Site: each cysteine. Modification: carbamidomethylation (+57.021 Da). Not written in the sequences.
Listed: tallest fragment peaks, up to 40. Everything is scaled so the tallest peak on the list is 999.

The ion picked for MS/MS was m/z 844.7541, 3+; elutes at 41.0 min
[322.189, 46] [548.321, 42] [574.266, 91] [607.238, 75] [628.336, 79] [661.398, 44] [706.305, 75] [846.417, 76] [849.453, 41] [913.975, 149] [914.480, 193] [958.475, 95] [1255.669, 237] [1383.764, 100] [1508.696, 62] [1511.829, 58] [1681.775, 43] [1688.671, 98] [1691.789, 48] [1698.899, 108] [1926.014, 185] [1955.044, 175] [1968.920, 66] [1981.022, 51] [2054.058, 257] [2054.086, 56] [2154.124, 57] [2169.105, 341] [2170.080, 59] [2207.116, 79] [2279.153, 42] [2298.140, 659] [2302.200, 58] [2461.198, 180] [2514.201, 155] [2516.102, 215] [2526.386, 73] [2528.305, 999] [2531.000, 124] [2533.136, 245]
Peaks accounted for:
- y4, 548.321
- y5, 661.398
- y10, 1255.669
- y10²⁺, 628.336
- y11, 1383.764
- y12, 1511.829
- y13²⁺, 849.453
- y14²⁺, 913.975
- y15, 1926.014
- y17, 2054.058
- y18, 2169.105
- y19, 2298.140
- y20, 2461.198
- b6, 607.238
- b7, 706.305
- y14²⁺ 13C, 914.480
Best candidate: AYEDGAVEWQKPISCHLYPIR (high)
Mods: only the fixed ones
Theoretical neutral mass: 2531.2267 Da
Error: +5.4 ppm
Share of listed intensity explained: 47%
Cleavages seen: 12 of 20
Measured neutral mass: 2531.240 Da
Residues the ladder does not order: G5-A6, P12-H16, Y18-R21

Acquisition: The specimen is from Chryseobacterium nematophagum. Recorded for this sample: material: culture supernatant (secreted proteins); time: overnight culture; extract: TCA precipitation. Enzyme used for proteolysis: trypsin. The instrument was timsTOF HT.